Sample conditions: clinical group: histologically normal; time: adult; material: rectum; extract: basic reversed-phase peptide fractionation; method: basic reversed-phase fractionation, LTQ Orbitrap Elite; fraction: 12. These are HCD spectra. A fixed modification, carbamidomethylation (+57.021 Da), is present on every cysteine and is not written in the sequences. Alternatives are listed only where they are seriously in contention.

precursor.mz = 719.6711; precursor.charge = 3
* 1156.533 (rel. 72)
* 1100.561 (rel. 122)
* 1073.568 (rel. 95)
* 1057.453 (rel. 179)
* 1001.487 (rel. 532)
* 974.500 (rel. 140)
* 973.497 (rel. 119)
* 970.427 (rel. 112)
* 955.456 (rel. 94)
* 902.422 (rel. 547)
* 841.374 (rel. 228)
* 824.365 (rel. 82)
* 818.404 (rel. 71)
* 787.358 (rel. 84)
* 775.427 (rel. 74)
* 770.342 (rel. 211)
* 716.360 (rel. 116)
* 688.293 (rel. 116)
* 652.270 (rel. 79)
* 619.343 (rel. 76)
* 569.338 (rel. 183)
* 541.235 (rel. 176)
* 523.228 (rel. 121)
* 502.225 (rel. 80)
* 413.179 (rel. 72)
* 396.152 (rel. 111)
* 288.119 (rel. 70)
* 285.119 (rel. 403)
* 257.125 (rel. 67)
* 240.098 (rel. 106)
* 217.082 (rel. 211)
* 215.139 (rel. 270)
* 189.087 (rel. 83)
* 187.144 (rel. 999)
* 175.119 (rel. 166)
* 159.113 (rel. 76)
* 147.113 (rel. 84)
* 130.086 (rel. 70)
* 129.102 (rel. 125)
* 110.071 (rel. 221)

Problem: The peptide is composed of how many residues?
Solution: Number of residues: 19.

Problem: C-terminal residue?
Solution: E = glutamate.

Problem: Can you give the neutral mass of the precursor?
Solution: 2155.991 Da, from (m/z − 1.00728) × 3.

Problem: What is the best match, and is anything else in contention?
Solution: TIETRDGEVVSEATQQQHE, probability 0.99

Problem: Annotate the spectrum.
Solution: 110.071 Imm-H; 187.144 a2+; 189.087 int. SE-CO; 215.139 b2+; 217.082 int. SE; 257.125 int. QQ; 285.119 y2+; 288.119 int. SEA; 396.152 y3-NH3+; 413.179 y3+; 502.225 int. ETRD; 523.228 y4-H2O+; 541.235 y4+; 652.270 y5-NH3+; 716.360 b6+; 770.342 y6+; 824.365 y7-NH3+; 841.374 y7+; 902.422 b8+; 970.427 y8+; 973.497 a9+; 974.500 a9+ 13C; 1001.487 b9+; 1057.453 y9+; 1100.561 b10+; 1156.533 y10+

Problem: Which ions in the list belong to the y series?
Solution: y2, y3, y4, y6, y7, y8, y9 and y10.

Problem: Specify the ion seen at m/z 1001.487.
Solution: The peak at m/z 1001.487 is assigned to b9+, which represents the first 9 residues (TIETRDGEV), charge 1+.

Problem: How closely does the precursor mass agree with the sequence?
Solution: Theoretical m/z = 719.6733, thus error = -3.1 ppm.